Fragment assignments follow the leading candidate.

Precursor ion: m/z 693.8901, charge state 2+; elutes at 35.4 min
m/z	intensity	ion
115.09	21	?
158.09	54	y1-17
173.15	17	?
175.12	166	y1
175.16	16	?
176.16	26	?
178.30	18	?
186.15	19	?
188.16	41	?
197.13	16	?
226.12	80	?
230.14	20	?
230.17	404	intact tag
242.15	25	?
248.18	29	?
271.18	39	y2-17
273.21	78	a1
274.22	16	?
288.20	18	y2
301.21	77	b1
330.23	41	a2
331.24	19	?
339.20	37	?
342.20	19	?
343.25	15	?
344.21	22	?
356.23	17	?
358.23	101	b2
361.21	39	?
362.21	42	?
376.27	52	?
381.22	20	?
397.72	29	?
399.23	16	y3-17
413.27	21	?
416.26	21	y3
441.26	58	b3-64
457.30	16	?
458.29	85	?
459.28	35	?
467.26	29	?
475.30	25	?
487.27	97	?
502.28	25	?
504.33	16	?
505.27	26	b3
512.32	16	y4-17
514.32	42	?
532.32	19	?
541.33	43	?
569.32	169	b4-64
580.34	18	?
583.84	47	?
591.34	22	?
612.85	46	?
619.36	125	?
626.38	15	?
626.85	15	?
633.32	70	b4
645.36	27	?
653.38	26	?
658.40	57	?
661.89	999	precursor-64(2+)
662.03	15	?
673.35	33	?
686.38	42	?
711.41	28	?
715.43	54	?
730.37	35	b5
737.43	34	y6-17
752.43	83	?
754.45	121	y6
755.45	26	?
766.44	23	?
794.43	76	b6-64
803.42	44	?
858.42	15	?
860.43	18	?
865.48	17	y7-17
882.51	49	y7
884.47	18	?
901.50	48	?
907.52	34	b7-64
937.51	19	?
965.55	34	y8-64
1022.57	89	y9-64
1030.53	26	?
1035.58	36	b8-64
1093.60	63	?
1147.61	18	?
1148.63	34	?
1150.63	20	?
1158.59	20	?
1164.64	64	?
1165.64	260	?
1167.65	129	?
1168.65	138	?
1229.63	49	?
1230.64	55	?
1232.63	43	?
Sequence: [TMT6plex]-AGM[Oxidation]QPQLQIR
Posterior probability: 99%
Modified residues: a TMT 6/10/11-plex tag on the N-terminus and oxidation on M3 | Chemical formula: C56[13C]4H104N17[15N]O17S | Monoisotopic mass: 1385.7652 Da | Mass error: +0.3 ppm | Bonds covered: 8 of 9 | Specificity: one end was not made by the enzyme

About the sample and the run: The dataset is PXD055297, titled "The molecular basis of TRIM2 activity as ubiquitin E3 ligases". Species listed for the study: Homo sapiens and Mus musculus. Sample conditions: method: TMT isobaric labelling, high pH reversed-phase fractionation, nanoLC-MS/MS DDA; fraction: fraction 11. Cleaved with trypsin. Dissociation method: HCD.